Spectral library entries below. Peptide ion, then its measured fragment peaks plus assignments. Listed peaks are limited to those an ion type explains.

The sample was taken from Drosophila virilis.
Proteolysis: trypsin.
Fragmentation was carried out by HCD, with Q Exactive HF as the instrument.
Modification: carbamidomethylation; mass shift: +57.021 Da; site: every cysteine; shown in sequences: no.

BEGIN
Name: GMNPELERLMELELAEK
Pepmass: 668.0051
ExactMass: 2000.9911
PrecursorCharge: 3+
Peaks
    m/z = 850.454 h = 100 assignment = y14++
    m/z = 161.074 h = 31 assignment = a2
    m/z = 737.402 h = 30 assignment = y12++
    m/z = 907.472 h = 29 assignment = y15++
    m/z = 189.069 h = 22 assignment = b2
    m/z = 567.303 h = 21 assignment = y14+++
    m/z = 258.145 h = 19 assignment = y2-H2O
    m/z = 801.920 h = 19 assignment = y13++
    m/z = 347.193 h = 15 assignment = y3
    m/z = 792.919 h = 10 assignment = y13-H2O++
    m/z = 276.155 h = 10 assignment = y2
    m/z = 460.280 h = 8 assignment = y4
    m/z = 147.113 h = 8 assignment = y1
    m/z = 589.308 h = 7 assignment = y5
    m/z = 831.449 h = 7 assignment = y7
    m/z = 680.870 h = 6 assignment = y11++
    m/z = 702.403 h = 6 assignment = y6
    m/z = 227.102 h = 5 assignment = PE internal
END
How sure: confident

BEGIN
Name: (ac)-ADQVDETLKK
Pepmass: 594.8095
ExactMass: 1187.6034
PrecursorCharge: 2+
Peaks
    m/z = 733.409 h = 100 assignment = y6
    m/z = 832.477 h = 86 assignment = y7
    m/z = 129.103 h = 76 assignment = y1-H2O
    m/z = 229.081 h = 58 assignment = b2
    m/z = 114.056 h = 50 assignment = b1
    m/z = 357.141 h = 47 assignment = b3
    m/z = 275.207 h = 44 assignment = y2
    m/z = 84.081 h = 39 assignment = imm K-NH3
    m/z = 147.113 h = 38 assignment = y1
    m/z = 472.260 h = 32 assignment = y8-NH3++
    m/z = 618.378 h = 27 assignment = y5
    m/z = 471.766 h = 25 assignment = y8-H2O++
    m/z = 130.086 h = 25 assignment = y1-NH3
    m/z = 489.337 h = 16 assignment = y4
    m/z = 456.209 h = 14 assignment = b4
    m/z = 538.289 h = 14 assignment = y9++
    m/z = 86.061 h = 14 assignment = a1
    m/z = 88.040 h = 13 assignment = imm D
END
How sure: confident

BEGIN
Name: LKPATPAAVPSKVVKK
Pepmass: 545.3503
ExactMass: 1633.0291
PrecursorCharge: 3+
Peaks
    m/z = 129.103 h = 100 assignment = y1-H2O
    m/z = 785.526 h = 25 assignment = y7
    m/z = 270.144 h = 20 assignment = PAT internal
    m/z = 1123.725 h = 19 assignment = y11
    m/z = 562.365 h = 15 assignment = y11++
    m/z = 612.888 h = 12 assignment = y12++
    m/z = 242.187 h = 9 assignment = b2
    m/z = 696.934 h = 9 assignment = y14++
    m/z = 509.275 h = 8 assignment = PATPAA internal
    m/z = 393.264 h = 7 assignment = y7++
    m/z = 511.326 h = 6 assignment = b5
    m/z = 339.203 h = 6 assignment = PAAV internal
    m/z = 412.255 h = 3 assignment = VPSK internal
    m/z = 750.459 h = 3 assignment = b8
    m/z = 147.114 h = 3 assignment = y1
    m/z = 240.134 h = 3 assignment = PAA internal
    m/z = 1026.661 h = 3 assignment = y10
    m/z = 955.631 h = 3 assignment = y9
    m/z = 252.134 h = 2 assignment = PAT-H2O internal
    m/z = 225.160 h = 2 assignment = b2-NH3
    m/z = 603.884 h = 2 assignment = y12-H2O++
    m/z = 464.959 h = 2 assignment = y14+++
END
How sure: confident